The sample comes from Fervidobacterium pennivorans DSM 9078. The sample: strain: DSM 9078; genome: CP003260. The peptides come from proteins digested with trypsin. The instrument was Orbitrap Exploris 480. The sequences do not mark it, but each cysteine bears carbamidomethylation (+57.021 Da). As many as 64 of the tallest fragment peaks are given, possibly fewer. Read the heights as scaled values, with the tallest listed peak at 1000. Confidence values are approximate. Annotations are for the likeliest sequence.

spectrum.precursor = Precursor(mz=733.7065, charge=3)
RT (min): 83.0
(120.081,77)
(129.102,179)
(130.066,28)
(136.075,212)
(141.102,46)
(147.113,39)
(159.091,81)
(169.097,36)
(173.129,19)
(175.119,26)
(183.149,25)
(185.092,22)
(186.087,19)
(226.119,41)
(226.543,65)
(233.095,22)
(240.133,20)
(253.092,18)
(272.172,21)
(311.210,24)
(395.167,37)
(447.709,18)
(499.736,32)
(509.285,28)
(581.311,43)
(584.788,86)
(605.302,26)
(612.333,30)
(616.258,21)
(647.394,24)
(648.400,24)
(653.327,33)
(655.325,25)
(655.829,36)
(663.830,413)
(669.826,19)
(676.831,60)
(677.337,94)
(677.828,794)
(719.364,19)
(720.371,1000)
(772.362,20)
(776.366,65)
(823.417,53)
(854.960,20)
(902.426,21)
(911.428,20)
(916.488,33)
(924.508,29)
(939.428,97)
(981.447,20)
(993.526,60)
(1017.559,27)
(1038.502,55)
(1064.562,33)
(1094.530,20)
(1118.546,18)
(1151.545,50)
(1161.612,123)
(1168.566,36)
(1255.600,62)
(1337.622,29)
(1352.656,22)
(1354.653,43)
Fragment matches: y1 = 147.113, y7 = 823.417, y9 = 993.526, y10 = 1064.562, y11 = 1161.612, y11^2 = 581.311, b4 = 395.167, b6 = 605.302, b8 = 776.366, b9 = 939.428, b10 = 1038.502, y1-18 = 129.102, y6-17 = 719.364, imm F = 120.081, imm Y = 136.075
Top candidate: AAHDPLNGYVPAGISFEEALK
Certainty: 0.90
Chemical formula: C100H151N25O31
Calculated monoisotopic mass: 2198.1008 Da
Precursor error: -1.4 ppm
Taxon: Fervidobacterium pennivorans
Order not shown by the fragments: A1-D4, P5-L6, N7-G8, G13-I14, S15-L20